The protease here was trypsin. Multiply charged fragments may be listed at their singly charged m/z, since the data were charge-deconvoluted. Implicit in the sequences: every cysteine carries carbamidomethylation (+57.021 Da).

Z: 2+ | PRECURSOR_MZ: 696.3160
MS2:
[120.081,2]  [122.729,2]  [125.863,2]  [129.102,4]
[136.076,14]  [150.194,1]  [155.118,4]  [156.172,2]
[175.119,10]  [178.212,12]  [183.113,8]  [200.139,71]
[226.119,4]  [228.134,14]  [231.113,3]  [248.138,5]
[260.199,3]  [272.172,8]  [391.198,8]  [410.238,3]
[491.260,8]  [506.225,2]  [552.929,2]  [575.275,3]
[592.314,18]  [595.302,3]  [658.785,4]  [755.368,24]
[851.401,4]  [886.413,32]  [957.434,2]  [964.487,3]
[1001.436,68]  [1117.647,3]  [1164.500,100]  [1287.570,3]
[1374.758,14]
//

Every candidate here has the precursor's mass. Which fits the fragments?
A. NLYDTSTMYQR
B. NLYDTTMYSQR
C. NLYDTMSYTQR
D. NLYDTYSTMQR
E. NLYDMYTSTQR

E
Matching b and y ions: 7 for A, 7 for B, 7 for C, 7 for D and 9 for E.

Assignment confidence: almost certain
Assignments:
| m/z | ion |
|---|---|
| 175.119 | y1 |
| 491.260 | y4 |
| 755.368 | y6 |
| 886.413 | y7 |
| 1001.436 | y8 |
| 1164.500 | y9 |
| 228.134 | b2 |
| 391.198 | b3 |
| 506.225 | b4 |
| 575.275 | y5-17 |
| 200.139 | a2 |
| 136.076 | Imm-Y |